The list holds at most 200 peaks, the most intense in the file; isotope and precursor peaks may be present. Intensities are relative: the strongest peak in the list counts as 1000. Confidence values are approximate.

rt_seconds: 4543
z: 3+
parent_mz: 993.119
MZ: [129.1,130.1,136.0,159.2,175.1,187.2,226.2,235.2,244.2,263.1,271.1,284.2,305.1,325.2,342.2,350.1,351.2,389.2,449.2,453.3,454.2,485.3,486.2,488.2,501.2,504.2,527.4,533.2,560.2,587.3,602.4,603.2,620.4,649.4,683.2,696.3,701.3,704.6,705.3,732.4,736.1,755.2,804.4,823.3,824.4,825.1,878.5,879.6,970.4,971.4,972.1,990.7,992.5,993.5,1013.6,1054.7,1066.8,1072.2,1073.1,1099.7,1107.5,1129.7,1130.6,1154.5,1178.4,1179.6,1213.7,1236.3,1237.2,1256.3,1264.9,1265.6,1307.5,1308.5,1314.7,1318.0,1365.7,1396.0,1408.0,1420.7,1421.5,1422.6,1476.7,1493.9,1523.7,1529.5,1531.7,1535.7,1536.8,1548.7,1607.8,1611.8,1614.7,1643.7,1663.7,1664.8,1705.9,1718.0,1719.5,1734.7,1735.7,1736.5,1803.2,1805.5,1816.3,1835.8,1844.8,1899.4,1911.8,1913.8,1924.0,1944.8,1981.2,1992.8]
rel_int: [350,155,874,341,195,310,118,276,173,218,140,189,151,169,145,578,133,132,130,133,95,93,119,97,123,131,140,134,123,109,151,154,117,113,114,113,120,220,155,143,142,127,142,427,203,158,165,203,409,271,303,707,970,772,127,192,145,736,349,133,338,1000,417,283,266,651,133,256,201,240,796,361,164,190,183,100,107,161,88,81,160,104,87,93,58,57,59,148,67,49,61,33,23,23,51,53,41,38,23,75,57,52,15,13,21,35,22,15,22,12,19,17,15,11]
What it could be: {"SVYVGNVDYGSTAQDLEAHFSSCGSINR as its M+1 isotope": "80%", "SVYVGNVDYGSTAQ(+0.98)DLEAHFSSCGSINR": "5%"}
Assigned peaks for the leading candidate: 175.1 (y1); 649.4 (y6); 325.2 (y6 2+); 736.1 (y7); 823.3 (y8); 970.4 (y9); 1107.5 (y10); 1178.4 (y11); 1307.5 (y12); 1420.7 (y13); 1535.7 (y14); 1663.7 (y15); 1734.7 (y16); 1835.8 (y17); 990.7 (y19 2+); 1072.2 (y20 2+); 1129.7 (y21 2+); 1236.3 (y23 2+); 1264.9 (y24 2+); 1396.0 (y26 2+); 187.2 (b2); 350.1 (b3); 449.2 (b4); 620.4 (b6); 271.1 (y2-H2O); 488.2 (b5-H2O); 602.4 (b6-H2O); 603.2 (b6-NH3); 701.3 (b7-H2O); 159.2 (a2); 136.0 (imm Y); 351.2 (b3 M+1); 824.4 (y8 M+1); 971.4 (y9 M+1); 1536.8 (y14 M+1); 1664.8 (y15 M+1); 1735.7 (y16 M+1)

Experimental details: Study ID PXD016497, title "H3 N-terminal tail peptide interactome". The origin of the sample is Xenopus laevis. Proteins were proteolysed with trypsin. The peptide ions were fragmented by HCD; the mass spectrometer was Orbitrap Fusion. Fragment tolerance: 0.5 m/z.